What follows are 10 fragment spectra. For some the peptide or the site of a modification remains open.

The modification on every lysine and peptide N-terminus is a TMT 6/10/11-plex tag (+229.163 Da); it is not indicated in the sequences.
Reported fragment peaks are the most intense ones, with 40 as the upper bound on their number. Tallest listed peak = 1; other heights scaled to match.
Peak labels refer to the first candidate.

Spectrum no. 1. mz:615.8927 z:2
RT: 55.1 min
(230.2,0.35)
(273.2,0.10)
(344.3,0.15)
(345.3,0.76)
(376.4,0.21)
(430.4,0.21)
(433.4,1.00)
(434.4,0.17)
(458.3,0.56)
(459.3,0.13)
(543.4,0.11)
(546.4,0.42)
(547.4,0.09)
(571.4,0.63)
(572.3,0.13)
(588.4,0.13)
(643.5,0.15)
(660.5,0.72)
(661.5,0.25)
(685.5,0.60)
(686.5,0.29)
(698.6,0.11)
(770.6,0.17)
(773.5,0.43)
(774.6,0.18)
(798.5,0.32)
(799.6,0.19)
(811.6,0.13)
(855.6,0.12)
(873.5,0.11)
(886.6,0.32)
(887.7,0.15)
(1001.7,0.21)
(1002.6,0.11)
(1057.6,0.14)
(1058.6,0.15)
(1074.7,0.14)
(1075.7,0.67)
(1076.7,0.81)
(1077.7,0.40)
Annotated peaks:
y1+: 376.4
y2+: 433.4
y3+: 547.4
y4+: 660.5
y5+: 773.5
y6+: 886.6
b1+: 345.3
b2+: 458.3
b3+: 571.4
b5+: 798.5
b6+: 855.6
y4-NH3+: 643.5
a2+: 430.4
a3+: 543.4
y2+ isotope: 434.4
b2+ isotope: 459.3
b3+ isotope: 572.3
y4+ isotope: 661.5
y5+ isotope: 774.6
b5+ isotope: 799.6
y6+ isotope: 887.7
Likeliest peptide: N[Deamidated]LLLNGK
Probability: 0.50
Also possible: N[Deamidated]IIINGK - 0.50
Leucine and isoleucine cannot be told apart here.

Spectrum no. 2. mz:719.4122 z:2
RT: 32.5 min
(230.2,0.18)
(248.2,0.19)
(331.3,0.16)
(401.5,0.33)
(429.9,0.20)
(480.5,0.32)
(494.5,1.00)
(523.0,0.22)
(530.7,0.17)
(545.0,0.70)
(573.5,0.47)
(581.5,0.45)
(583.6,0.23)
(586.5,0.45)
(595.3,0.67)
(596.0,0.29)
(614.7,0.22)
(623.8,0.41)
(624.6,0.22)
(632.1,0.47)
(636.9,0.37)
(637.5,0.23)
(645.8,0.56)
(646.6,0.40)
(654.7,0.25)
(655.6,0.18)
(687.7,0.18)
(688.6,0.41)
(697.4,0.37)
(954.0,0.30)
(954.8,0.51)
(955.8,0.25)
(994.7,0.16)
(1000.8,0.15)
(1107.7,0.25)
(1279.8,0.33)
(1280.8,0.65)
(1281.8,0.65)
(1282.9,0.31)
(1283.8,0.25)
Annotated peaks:
y7+: 994.7
y8+: 1107.7
b1+: 331.3
b4++: 429.9
b5++: 494.5
b6++: 545.0
b8++: 645.8
Likeliest peptide: TLKGETTTE
Probability: 0.99
Also possible: n/a
Molecular formula: C56[13C]8H110N12[15N]2O22; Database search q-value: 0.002; Peptide ends: one end was not made by the enzyme

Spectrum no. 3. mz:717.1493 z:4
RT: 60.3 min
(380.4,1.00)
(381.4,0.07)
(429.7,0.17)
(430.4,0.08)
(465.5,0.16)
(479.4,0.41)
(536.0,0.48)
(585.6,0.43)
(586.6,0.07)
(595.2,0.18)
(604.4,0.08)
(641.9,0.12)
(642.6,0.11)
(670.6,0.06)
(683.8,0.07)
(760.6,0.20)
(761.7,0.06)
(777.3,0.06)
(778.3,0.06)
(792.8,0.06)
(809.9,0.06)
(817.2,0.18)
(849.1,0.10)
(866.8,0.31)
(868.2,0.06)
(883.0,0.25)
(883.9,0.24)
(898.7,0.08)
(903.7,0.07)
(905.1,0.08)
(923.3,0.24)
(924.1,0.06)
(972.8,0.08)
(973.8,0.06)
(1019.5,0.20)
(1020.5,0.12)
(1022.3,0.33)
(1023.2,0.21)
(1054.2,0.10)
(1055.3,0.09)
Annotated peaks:
y15++: 849.1
y16++: 898.7
y19++: 1054.2
y21+++: 760.6
b3++: 380.4
b4++: 429.7
b5++: 479.4
b6++: 536.0
b7++: 585.6
b8++: 641.9
b12+++: 595.2
y5-H2O+: 604.4
b12-H2O++: 883.0
Likeliest peptide: KGDVVIVLTGWRP[Oxidation]GSGFTNTMR
Probability: 0.30
Also possible: n/a

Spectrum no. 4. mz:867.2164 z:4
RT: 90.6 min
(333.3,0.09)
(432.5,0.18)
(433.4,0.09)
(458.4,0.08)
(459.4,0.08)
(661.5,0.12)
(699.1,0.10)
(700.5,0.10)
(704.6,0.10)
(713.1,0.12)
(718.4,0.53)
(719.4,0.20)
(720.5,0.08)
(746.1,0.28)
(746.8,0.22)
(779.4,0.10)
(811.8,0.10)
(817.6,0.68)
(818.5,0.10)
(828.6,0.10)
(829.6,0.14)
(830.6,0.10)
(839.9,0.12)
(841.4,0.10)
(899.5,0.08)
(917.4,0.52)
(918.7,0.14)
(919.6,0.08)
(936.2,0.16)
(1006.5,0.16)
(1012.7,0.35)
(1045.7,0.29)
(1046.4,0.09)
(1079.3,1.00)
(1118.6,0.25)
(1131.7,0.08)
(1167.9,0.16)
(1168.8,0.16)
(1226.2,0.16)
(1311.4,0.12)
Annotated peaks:
y3+: 333.3
y4+: 432.5
y6+: 661.5
y7+: 718.4
y9+: 917.4
y9++: 459.4
y11+: 1131.7
b2+: 458.4
b18+++: 713.1
b19+++: 746.1
b20++: 1167.9
y7-H2O+: 700.5
y8-H2O+: 828.6
y8-NH3+: 829.6
y9-H2O+: 899.5
y7+ isotope: 719.4
Likeliest peptide: IDLGVHVDGFIANVAHTFVVDVAQGTQVTGR via the M+1 peak
Probability: 0.25
Also possible: IDLGVHVDGFIAN[Deamidated]VAHTFVVDVAQGTQVTGR - 0.25
The 1 Da shift has two readings: isotope or deamidation.

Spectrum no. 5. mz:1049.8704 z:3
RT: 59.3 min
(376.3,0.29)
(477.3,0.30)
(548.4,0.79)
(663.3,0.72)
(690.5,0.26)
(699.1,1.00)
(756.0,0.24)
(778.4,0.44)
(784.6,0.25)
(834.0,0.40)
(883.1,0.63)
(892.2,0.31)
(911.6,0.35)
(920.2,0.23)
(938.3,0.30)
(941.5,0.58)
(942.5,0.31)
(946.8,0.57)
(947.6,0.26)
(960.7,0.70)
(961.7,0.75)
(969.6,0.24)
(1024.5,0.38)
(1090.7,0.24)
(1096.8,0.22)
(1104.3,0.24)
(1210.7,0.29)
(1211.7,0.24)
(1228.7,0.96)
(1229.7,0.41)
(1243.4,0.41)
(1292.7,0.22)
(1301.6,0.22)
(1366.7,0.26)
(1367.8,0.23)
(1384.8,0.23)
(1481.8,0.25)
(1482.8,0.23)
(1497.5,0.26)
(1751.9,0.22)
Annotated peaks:
y1+: 376.3
y2+: 477.3
y3+: 548.4
y4+: 663.3
y5+: 778.4
y6+: 941.5
y7+: 1024.5
y8+: 1210.7
y10+: 1366.7
y11+: 1481.8
y14+: 1751.9
b5+: 1096.8
b8++: 699.1
b9++: 756.0
b10++: 784.6
b11++: 834.0
b13++: 920.2
b14++: 969.6
b16++: 1104.3
b18++: 1243.4
y9-NH3+: 1292.7
b14-H2O++: 960.7
y6+ isotope: 942.5
y8+ isotope: 1211.7
y10+ isotope: 1367.8
y11+ isotope: 1482.8
Likeliest peptide: AFKQYANDNGVDGVWT[Dehydrated]YDDATK
Probability: 0.75
Also possible: AFKQYANDNGVD[Dehydrated]GVWTYDDATK - 0.15
The doubt is over which residue is modified.

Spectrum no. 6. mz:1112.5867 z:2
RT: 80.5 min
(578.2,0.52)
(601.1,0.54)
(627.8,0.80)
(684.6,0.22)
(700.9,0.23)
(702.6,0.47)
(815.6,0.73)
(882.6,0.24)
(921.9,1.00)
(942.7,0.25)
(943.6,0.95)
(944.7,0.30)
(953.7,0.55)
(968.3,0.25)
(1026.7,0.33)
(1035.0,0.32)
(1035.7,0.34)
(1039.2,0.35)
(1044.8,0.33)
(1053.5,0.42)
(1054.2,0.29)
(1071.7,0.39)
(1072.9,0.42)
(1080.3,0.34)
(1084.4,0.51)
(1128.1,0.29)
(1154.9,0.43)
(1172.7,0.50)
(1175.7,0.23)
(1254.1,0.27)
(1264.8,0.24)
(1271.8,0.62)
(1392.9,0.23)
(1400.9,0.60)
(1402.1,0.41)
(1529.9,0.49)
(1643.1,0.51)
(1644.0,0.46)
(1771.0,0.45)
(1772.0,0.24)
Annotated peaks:
y8+: 953.7
b4+: 702.6
b5+: 815.6
b6+: 943.6
b7+: 1071.7
b8+: 1172.7
b9+: 1271.8
b10+: 1400.9
b11+: 1529.9
b12+: 1643.1
b13+: 1771.0
y11-NH3+: 1264.8
y12-NH3+: 1392.9
b4-H2O+: 684.6
b6+ isotope: 944.7
b10+ isotope: 1402.1
b12+ isotope: 1644.0
b13+ isotope: 1772.0
Likeliest peptide: ELETLQQTVEELQAQVH
Probability: 0.99
Also possible: n/a
Molecular formula: C93[13C]4H159N24[15N]O34; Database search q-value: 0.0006; Peptide ends: one end was not made by the enzyme

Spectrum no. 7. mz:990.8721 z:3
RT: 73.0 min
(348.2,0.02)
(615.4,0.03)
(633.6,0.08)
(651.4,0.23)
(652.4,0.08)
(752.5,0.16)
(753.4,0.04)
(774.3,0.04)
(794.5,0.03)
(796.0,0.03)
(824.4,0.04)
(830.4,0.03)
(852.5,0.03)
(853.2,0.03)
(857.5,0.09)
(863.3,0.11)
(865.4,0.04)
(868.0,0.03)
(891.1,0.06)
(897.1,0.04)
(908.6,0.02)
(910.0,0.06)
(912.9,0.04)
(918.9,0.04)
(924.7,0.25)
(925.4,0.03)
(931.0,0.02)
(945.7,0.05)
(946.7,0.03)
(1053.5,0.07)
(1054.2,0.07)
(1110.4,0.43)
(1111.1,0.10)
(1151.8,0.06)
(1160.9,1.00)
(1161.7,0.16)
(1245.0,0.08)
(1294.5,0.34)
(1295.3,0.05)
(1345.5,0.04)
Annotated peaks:
y6+: 651.4
y7+: 752.5
y8+: 865.4
b6+: 908.6
b7++: 633.6
b11++: 852.5
b12++: 910.0
b13++: 945.7
b15++: 1053.5
b16++: 1110.4
b17++: 1160.9
b19++: 1245.0
b20++: 1294.5
y6+ isotope: 652.4
y7+ isotope: 753.4
Likeliest peptide: TFTVTEKPEVIDASELTPAVTTY
Probability: 0.99
Also possible: n/a
Molecular formula: C129[13C]8H218N26[15N]2O44; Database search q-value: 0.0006; Peptide ends: one end was not made by the enzyme

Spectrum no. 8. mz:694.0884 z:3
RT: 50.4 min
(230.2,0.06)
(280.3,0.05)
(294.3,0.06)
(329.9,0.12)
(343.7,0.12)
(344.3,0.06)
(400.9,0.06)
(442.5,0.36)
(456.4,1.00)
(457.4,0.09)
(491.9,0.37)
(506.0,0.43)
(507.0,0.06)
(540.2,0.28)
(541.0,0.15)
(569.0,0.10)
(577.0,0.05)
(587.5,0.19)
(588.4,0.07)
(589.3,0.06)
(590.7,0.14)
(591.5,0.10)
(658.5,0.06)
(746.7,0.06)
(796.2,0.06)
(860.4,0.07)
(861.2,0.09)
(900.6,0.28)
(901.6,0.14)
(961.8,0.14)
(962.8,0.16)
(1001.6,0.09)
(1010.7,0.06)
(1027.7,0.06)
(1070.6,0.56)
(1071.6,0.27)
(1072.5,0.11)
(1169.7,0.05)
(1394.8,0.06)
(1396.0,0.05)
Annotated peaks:
y8+: 900.6
y9+: 1001.6
y10+: 1070.6
y11+: 1169.7
y13+: 1394.8
b1+: 587.5
b1++: 294.3
b2++: 343.7
b4++: 456.4
b5+: 1010.7
b5++: 506.0
b6++: 540.2
b7++: 590.7
b10++: 746.7
b11++: 796.2
b12++: 860.4
a2+: 658.5
b1+ isotope: 588.4
y8+ isotope: 901.6
y10+ isotope: 1071.6
y13+ isotope: 1396.0
Likeliest peptide: KVPQVS[Dehydrated]TPTLVEVSR
Probability: 0.90
Also possible: n/a
Molecular formula: C88[13C]8H164N22[15N]2O26

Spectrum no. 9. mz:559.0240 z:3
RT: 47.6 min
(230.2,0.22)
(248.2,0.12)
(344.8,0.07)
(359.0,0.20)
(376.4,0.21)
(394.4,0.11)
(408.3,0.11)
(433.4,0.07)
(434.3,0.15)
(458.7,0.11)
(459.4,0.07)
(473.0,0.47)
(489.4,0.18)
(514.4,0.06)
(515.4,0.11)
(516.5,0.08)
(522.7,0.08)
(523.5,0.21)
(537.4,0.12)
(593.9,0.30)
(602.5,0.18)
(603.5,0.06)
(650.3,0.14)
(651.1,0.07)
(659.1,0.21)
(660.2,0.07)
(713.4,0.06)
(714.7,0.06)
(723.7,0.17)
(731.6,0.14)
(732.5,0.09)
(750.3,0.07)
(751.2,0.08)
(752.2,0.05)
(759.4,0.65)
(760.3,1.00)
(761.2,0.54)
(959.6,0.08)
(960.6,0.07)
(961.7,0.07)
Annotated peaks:
y1+: 376.4
y2+: 489.4
y3+: 602.5
y4+: 731.6
y6+: 959.6
y7++: 659.1
b2++: 359.0
b3++: 408.3
b4++: 473.0
b5++: 537.4
b6++: 593.9
y3+ isotope: 603.5
Likeliest peptide: EKVEELIK
Probability: 0.90
Also possible: n/a
Molecular formula: C68[13C]12H138N13[15N]3O21

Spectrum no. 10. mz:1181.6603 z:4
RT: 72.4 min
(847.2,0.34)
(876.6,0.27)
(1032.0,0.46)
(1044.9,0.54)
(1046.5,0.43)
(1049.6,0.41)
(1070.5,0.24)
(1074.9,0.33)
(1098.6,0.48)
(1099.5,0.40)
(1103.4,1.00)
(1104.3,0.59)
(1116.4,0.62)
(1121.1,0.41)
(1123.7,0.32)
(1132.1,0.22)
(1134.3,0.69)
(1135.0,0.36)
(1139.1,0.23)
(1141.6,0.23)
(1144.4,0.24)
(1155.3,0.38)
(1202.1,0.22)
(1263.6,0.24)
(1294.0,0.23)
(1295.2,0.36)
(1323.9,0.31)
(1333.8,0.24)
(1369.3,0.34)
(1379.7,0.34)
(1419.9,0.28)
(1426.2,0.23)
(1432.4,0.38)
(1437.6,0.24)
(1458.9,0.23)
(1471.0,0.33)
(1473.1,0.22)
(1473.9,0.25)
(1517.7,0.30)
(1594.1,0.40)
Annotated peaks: no assignments
Likeliest peptide: none found

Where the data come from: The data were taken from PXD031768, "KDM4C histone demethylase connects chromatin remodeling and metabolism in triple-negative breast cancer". In terms of species, the sample is from Homo sapiens. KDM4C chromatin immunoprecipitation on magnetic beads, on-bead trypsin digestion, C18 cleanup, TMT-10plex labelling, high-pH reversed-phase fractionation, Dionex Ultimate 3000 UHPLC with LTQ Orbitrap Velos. Sample details: extract: KDM4C chromatin immunoprecipitation (RIME). Proteolysis: trypsin. Run on LTQ Orbitrap Velos, fragmented with CID. MS2 resolution: low (0.5 m/z tolerance).